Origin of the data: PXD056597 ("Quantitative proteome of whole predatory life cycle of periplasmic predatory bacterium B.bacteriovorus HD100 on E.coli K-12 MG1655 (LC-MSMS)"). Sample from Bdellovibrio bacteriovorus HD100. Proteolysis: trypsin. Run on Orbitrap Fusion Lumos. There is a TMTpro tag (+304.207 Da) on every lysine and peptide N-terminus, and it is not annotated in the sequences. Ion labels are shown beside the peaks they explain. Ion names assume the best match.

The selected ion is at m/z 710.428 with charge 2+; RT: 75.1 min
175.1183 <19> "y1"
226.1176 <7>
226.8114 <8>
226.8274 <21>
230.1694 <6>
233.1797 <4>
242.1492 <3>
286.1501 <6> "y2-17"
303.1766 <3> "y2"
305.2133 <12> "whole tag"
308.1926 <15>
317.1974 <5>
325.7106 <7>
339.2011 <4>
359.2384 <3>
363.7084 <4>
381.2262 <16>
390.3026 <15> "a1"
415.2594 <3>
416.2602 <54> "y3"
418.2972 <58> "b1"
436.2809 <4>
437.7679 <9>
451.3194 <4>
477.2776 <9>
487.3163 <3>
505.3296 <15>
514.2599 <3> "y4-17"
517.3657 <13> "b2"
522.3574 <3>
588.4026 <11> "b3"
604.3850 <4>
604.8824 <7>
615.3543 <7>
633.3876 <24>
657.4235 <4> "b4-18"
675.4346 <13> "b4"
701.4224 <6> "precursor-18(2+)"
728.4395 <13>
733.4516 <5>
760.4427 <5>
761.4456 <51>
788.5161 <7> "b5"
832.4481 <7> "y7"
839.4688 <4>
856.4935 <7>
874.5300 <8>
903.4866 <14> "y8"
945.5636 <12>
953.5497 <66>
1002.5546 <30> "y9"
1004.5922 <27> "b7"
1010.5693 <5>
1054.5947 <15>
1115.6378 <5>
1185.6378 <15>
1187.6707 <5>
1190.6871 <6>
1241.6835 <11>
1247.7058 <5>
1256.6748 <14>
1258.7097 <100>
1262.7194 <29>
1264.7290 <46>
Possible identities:
#1 IVASLTDLQR	99%
Elemental formula: C56[13C]7H111N15[15N]2O19
Calculated mass: 1418.8418 Da
Bonds covered: 8 of 9
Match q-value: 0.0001
Protein: PilZ domain-containing protein (Bd2880, Q6MJA1)
Position in protein: 211-220
Neutral mass: 1418.841 Da
Order not fixed by the main ion series: T6-D7
Likely co-fragmented peptide: LSQQLAMTPQLQQAIR [z=3] - y3 359.2384, b2 505.3296, y5 615.3543, b3 633.3876, y6 728.4395, b4 761.4456, y7 856.4935, b5 874.5300, b6 945.5636, y8 953.5497, y9 1054.5947, y10 1185.6378, y11 1256.6748